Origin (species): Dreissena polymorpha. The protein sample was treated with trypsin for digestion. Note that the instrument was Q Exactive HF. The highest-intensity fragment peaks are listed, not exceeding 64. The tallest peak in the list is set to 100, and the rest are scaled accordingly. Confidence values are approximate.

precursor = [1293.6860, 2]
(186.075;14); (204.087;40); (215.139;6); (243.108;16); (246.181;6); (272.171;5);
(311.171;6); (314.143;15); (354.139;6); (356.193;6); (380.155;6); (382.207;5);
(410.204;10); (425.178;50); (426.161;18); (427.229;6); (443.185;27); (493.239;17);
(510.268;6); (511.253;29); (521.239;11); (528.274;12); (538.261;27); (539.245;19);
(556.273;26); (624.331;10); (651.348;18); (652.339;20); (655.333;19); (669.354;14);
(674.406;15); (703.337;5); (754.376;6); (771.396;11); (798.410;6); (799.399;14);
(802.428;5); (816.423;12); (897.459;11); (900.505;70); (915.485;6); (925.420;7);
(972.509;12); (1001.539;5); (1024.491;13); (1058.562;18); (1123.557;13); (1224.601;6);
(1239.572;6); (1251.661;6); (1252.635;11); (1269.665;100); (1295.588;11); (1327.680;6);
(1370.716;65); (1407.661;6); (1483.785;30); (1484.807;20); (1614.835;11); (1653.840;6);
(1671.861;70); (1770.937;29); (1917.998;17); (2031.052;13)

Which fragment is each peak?
246.181 → y2
674.406 → y6
900.505 → y8
1001.539 → y9
1058.562 → y10
1269.665 → y12
1370.716 → y13
1483.785 → y14
1614.835 → y15
1671.861 → y16
1770.937 → y17
1917.998 → y18
2031.052 → y19
443.185 → b5
556.273 → b6
669.354 → b7
816.423 → b8
915.485 → b9
972.509 → b10
1251.661 → y12-H2O
1252.635 → y12-NH3
1653.840 → y16-H2O
354.139 → b4-H2O
425.178 → b5-H2O
426.161 → b5-NH3
538.261 → b6-H2O
539.245 → b6-NH3
651.348 → b7-H2O
652.339 → b7-NH3
798.410 → b8-H2O
799.399 → b8-NH3
528.274 → a6
215.139 → internal IT
243.108 → internal AGN
314.143 → internal AGNA
356.193 → internal GNAI

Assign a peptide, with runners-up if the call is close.
EAGNAILFVGMITPNGTPESELVVK
Conf.: highly likely

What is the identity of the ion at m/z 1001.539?
The peak at m/z 1001.539 is y9: the last 9 residues (TPESELVVK), charge 1+.

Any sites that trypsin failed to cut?
Missed cleavages: none.

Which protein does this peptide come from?
Filamin-A (DPMN_032751, A0A9D4RKE0), residues 786 to 810.